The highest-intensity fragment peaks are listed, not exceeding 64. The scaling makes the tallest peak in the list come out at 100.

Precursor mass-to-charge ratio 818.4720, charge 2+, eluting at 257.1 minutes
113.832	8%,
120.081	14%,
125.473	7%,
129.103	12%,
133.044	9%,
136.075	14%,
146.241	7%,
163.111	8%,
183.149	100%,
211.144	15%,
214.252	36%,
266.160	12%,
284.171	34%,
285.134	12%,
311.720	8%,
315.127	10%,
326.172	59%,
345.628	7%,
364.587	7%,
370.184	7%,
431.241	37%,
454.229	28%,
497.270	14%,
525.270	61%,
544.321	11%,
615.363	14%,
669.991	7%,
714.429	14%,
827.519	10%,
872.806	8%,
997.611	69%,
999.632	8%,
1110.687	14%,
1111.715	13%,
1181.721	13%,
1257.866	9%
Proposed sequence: PLDQAIGLLVAIFHK at M+1
Reliability: 90%
Mods: none
Molecular formula: C78H127N19O19
Calculated monoisotopic mass: 1633.9556 Da
Matched intensity: 77%
Protein match: Protein S100-A6 (S100A6, P06703)
Protein positions: 4-18
Residues whose order the peaks leave open: P1-L2, G7-L8, H14-K15
Interpreted peaks: a(2) at 183.149, y(9) at 997.611, b(5) at 525.270, b(3) at 326.172, y(3) at 431.241, y(2) at 284.171, b(4) at 454.229, b(2) at 211.144, y(5) at 615.363, immonium F at 120.081, y(10) at 1110.687, y(6) at 714.429, a(5) at 497.270, y(11) at 1181.721, y(2)-H2O at 266.160, y(1)-H2O at 129.103, int(FH) at 285.134, y(4) at 544.321, y(7) at 827.519, int(DQA) at 315.127

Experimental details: The origin of the sample is Homo sapiens. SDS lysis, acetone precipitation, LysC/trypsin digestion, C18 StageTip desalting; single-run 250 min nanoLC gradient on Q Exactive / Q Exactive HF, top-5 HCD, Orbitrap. Sample details: material: cell line; strain: OVKATE. Which fragmentation method? HCD.